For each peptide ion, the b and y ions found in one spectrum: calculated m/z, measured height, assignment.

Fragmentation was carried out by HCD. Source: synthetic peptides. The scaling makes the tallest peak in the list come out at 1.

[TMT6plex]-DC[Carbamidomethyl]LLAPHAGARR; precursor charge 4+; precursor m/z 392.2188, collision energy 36
175.119[0.34] "y1"
223.130[0.03] "y6+++"
255.481[0.06] "y7+++"
265.662[0.07] "y5++"
334.191[0.44] "y6++"
345.197[0.28] "b1"
382.717[0.59] "y7++"
418.236[0.27] "y8++"
459.279[0.09] "y4"
474.778[0.12] "y9++"
505.228[1.00] "b2"
530.316[0.20] "y5"
531.320[0.06] "y10++"
618.312[0.50] "b3"
667.375[0.06] "y6"
731.396[0.11] "b4"
764.427[0.02] "y7"
802.433[0.01] "b5"

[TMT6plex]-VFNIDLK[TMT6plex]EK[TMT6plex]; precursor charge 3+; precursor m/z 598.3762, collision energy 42
329.239[0.96] "b1"
376.276[0.57] "y1"
431.792[0.12] "y3++"
476.307[0.33] "b2"
488.334[1.00] "y4++"
505.318[0.36] "y2"
545.847[0.14] "y5++"
590.350[0.48] "b3"
602.389[0.10] "y6++"
644.905[0.07] "b7++"
659.411[0.12] "y7++"
703.434[0.12] "b4"
709.426[0.06] "b8++"
732.945[0.36] "y8++"
862.576[0.08] "y3"
931.545[0.09] "b6"
975.660[0.07] "y4"
1090.687[0.10] "y5"
1203.771[0.02] "y6"
1317.814[0.03] "y7"
1464.883[0.03] "y8"

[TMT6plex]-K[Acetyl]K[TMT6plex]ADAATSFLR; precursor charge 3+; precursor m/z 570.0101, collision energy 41
175.119[1.00] "y1"
288.203[0.08] "y2"
379.270[0.11] "b2++"
400.276[0.26] "b1"
414.789[0.05] "b3++"
435.271[0.05] "y3"
472.302[0.93] "b4++"
507.821[0.27] "b5++"
522.303[0.06] "y4"
543.340[0.28] "b6++"
593.863[0.24] "b7++"
637.379[0.23] "b8++"
654.877[0.08] "y10++"
694.388[0.05] "y6"
710.914[0.03] "b9++"
765.425[0.48] "y7"
880.452[0.05] "y8"
943.598[0.01] "b4"
951.489[0.07] "y9"
1014.635[0.02] "b5"
1085.672[0.02] "b6"

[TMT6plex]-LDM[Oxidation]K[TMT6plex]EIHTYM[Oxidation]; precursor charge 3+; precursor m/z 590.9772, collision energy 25
166.053[0.36] "y1"
329.117[0.46] "y2"
343.254[0.02] "b1"
430.164[0.26] "y3"
458.281[0.20] "b2"
546.312[0.51] "b5++"
567.223[0.14] "y4"
602.854[0.49] "b6++"
657.325[0.14] "y8++"
671.384[1.00] "b7++"
680.307[0.15] "y5"
721.908[0.54] "b8++"
803.439[0.19] "b9++"